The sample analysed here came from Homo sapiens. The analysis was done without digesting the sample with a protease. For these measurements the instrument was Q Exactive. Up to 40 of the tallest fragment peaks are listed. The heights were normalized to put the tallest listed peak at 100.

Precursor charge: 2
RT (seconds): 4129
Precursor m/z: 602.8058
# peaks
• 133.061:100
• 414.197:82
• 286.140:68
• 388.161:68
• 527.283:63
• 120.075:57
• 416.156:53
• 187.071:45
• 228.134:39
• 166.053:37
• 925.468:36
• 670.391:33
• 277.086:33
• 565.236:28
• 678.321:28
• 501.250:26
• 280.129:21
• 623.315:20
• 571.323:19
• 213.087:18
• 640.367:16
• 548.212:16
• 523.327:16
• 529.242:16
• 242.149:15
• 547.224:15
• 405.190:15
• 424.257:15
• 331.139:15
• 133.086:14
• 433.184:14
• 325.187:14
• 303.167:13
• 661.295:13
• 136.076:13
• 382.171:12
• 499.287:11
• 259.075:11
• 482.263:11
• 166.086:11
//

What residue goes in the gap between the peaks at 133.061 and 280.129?
The peaks are 147.068 apart, matching phenylalanine (F) with residue mass 147.068.

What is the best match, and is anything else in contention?
DAVQILGGNGFN
Posterior probability: 99%

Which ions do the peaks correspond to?
y1 (133.061); b4 (414.197); b3 (286.140); b5 (527.283); b2 (187.071); int VQ (228.134); b10 (925.468); y6 (565.236); y7 (678.321); y2 (280.129); b6 (640.367); y6-17 (548.212); int QI (242.149); y4-18 (433.184); y7-17 (661.295); a5 (499.287)

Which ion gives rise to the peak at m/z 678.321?
m/z 678.321 = y7; the last 7 residues (LGGNGFN), charge 1+.

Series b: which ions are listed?
b2, b3, b4, b5, b6 and b10.

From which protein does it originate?
Medium-chain specific acyl-CoA dehydrogenase, mitochondrial (ACADM, P11310), residues 371 to 382.

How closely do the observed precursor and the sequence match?
Calculation gives m/z 602.8015, hence an error of +7.2 ppm.